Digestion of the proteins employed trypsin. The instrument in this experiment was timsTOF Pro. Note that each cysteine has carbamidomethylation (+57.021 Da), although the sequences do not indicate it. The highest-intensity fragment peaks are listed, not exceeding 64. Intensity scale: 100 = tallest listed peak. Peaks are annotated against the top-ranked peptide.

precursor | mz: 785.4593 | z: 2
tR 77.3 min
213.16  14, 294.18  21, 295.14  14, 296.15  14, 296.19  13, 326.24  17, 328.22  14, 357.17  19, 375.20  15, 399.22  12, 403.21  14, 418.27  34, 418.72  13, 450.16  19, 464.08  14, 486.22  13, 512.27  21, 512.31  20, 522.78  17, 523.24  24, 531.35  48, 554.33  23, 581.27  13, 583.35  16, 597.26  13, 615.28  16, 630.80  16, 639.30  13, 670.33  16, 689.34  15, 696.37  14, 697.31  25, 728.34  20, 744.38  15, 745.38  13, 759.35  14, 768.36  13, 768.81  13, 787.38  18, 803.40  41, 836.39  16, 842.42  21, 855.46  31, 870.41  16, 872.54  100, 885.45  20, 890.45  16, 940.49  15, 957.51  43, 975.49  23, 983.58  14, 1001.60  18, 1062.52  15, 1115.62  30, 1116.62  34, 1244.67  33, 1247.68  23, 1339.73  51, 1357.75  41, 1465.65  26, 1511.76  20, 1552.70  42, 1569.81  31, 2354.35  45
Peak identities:
- y8, 872.54
- y12-H2O, 1339.73
- y5, 531.35
- y12, 1357.75
- y4, 418.27
- y10 iso1, 1116.62
- y11, 1244.67
- y10, 1115.62
- int. IEN, 357.17
- y9, 1001.60
- b3, 326.24
- b8, 940.49
- y9-H2O, 983.58
- int. IENE, 486.22
Possible peptides:
1. IVIENEELVLGLTK (firm)
Elemental formula: C71H124N16O23
Monoisotopic mass: 1568.9025 Da
Precursor error: +1.0 ppm
Intensity explained: 32%
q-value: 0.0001
Another precursor seems to contribute: FFSQSATWIEAER (2+), giving b2 295.14, y3 375.20, b5 597.26, y6 803.40, y8 975.49, y9 1062.52